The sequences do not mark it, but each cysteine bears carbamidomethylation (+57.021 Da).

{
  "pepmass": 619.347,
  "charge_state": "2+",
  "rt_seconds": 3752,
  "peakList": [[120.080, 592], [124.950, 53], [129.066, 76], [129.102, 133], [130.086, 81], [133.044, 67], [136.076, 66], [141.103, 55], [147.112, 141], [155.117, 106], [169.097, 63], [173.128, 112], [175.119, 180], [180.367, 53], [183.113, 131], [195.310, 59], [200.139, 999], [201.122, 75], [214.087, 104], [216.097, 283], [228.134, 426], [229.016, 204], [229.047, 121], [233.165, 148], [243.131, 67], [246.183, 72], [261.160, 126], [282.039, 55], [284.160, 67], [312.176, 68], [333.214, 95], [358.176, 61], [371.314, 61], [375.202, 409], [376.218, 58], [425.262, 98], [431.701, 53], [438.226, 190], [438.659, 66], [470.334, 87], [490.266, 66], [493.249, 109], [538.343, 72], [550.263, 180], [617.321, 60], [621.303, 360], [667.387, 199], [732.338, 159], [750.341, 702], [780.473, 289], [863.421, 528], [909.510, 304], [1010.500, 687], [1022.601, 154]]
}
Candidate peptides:
  TNLELELIHR | high
Explained intensity: 17%
Backbone bonds with an ion: 8 of 9
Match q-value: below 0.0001
Assignments: 175.119 -> y1, 216.097 -> b2, 312.176 -> y2, 425.262 -> y3, 538.343 -> y4, 667.387 -> y5, 780.473 -> y6, 909.510 -> y7, 1022.601 -> y8
Probable co-eluting peptide: NLFIEAGCSVK, 2+, precursor 619.31. Ions: 147.112 -> y1, 228.134 -> b2, 246.183 -> y2, 333.214 -> y3, 375.202 -> b3, 550.263 -> y5, 621.303 -> y6, 750.341 -> y7, 863.421 -> y8, 1010.500 -> y9

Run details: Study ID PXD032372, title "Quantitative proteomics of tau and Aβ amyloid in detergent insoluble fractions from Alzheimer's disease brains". Biological source: Homo sapiens. Conditions of this sample: material: frontal cortex; clinical group: Alzheimer's disease. enzyme=trypsin. Setup: Orbitrap Eclipse, HCD.